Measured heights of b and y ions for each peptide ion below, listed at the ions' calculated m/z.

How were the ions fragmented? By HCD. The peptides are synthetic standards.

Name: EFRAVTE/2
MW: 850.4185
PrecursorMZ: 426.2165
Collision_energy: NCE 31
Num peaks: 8
148.060 999 y1
249.108 699 y2
433.219 120 b3
504.257 360 b4
575.315 619 y5
603.325 569 b5
704.373 230 b6
722.383 90 y6

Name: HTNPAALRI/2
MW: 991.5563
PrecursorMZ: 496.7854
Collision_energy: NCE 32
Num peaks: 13
132.102 50 y1
239.114 569 b2
288.203 30 y2
320.711 60 y6(2+)
353.157 50 b3
401.287 30 y3
431.238 400 b8(2+)
472.324 20 y4
543.361 50 y5
592.284 30 b6
640.414 779 y6
754.457 999 y7
855.505 939 y8

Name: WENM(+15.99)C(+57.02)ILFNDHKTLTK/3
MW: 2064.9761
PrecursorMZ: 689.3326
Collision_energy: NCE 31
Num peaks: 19
147.113 375 y1
248.160 275 y2
316.129 450 b2
364.227 225 y6(2+)
430.172 75 b3
462.292 225 y4
552.296 250 y9(2+)
590.387 75 y5
608.838 300 y10(2+)
665.380 175 y11(2+)
727.446 275 y6
745.395 325 y12(2+)
818.913 300 y13(2+)
842.473 75 y7
875.934 999 y14(2+)
940.456 450 y15(2+)
956.516 350 y8
1103.584 524 y9
1216.668 425 y10

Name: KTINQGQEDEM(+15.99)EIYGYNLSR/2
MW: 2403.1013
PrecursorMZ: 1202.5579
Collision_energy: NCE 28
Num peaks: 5
489.278 250 y4
709.363 749 y6
872.426 999 y7
985.510 250 y8
1014.485 500 b9

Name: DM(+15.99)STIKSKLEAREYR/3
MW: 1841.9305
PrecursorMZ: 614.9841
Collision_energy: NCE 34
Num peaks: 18
175.119 444 y1
263.070 361 b2
338.182 555 y2
347.685 736 y5(2+)
350.102 69 b3
412.206 42 y6(2+)
451.149 14 b4
467.225 42 y3
532.796 111 y8(2+)
576.312 694 y9(2+)
623.326 28 y4
640.359 999 y10(2+)
694.363 42 y5
696.902 555 y11(2+)
747.425 458 y12(2+)
753.385 55 b13(2+)
790.941 888 y13(2+)
936.490 14 y7

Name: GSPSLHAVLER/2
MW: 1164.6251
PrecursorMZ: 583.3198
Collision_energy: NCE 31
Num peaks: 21
145.061 30 b2
175.119 80 y1
304.162 30 y2
329.146 40 b4
362.709 170 y6(2+)
417.246 60 y3
419.251 90 y7(2+)
442.230 20 b5
462.767 80 y8(2+)
511.293 999 y9(2+)
516.314 110 y4
554.809 70 y10(2+)
579.289 40 b6
587.351 340 y5
650.326 20 b7
724.410 509 y6
749.394 20 b8
837.494 120 y7
924.526 160 y8
991.521 10 b10
1021.579 90 y9

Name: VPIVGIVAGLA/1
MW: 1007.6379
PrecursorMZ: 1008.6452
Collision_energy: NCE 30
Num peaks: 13
197.128 160 b2
203.139 20 y2
260.160 110 y3
310.213 589 b3
331.198 60 y4
409.281 230 b4
430.266 30 y5
466.302 579 b5
579.386 999 b6
678.455 320 b7
749.492 160 b8
806.513 260 b9
919.598 70 b10

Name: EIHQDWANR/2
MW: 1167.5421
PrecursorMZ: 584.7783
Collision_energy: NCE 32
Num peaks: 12
175.119 80 y1
289.162 40 y2
360.199 80 y3
380.193 190 b3
463.715 999 y7(2+)
508.251 20 b4
520.257 50 y8(2+)
546.278 360 y4
623.278 30 b5
661.305 380 y5
789.364 579 y6
926.423 180 y7

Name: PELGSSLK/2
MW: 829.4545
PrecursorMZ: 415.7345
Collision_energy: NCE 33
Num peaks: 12
147.113 699 y1
227.103 739 b2
260.197 270 y2
340.187 110 b3
347.229 180 y3
397.208 40 b4
434.261 140 y4
484.240 30 b5
491.282 569 y5
571.272 50 b6
604.366 999 y6
733.409 889 y7

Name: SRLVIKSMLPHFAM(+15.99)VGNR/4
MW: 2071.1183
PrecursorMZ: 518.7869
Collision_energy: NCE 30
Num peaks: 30
175.119 216 y1
233.162 27 b6(3+)
332.166 135 y6(2+)
346.183 243 y3
357.224 81 b3
392.756 189 b7(2+)
405.700 54 y7(2+)
421.585 243 b11(3+)
445.252 270 y4
456.293 702 b4
458.276 54 b8(2+)
470.608 189 b12(3+)
474.229 216 y8(2+)
494.287 297 b13(3+)
501.923 81 y13(3+)
522.756 810 y9(2+)
563.344 162 b10(2+)
569.377 999 b5
579.298 351 y10(2+)
592.287 297 y5
610.336 54 y16(3+)
631.874 378 b11(2+)
633.343 81 b17(3+)
644.818 135 y11(2+)
663.324 378 y6
688.334 702 y12(2+)
697.472 324 b6
752.382 162 y13(2+)
810.393 351 y7
1044.504 162 y9

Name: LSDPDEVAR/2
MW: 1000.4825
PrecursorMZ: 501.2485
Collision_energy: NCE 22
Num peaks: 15
175.119 20 y1
201.123 390 b2
246.156 30 y2
316.150 320 b3
343.677 320 y6(2+)
345.224 40 y3
401.190 490 y7(2+)
444.707 30 y8(2+)
474.267 40 y4
589.294 60 y5
657.273 20 b6
686.347 999 y6
756.341 20 b7
801.374 689 y7
888.406 380 y8

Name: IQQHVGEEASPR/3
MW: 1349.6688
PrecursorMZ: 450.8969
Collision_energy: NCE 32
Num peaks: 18
175.119 90 y1
242.150 80 b2
272.172 160 y2
359.204 160 y3
370.208 30 b3
430.241 310 y4
491.241 230 y9(2+)
507.267 70 b4
555.270 20 y10(2+)
559.283 270 y5
606.336 20 b5
619.300 40 y11(2+)
688.326 110 y6
745.348 999 y7
792.400 20 b7
844.416 500 y8
921.442 20 b8
981.475 200 y9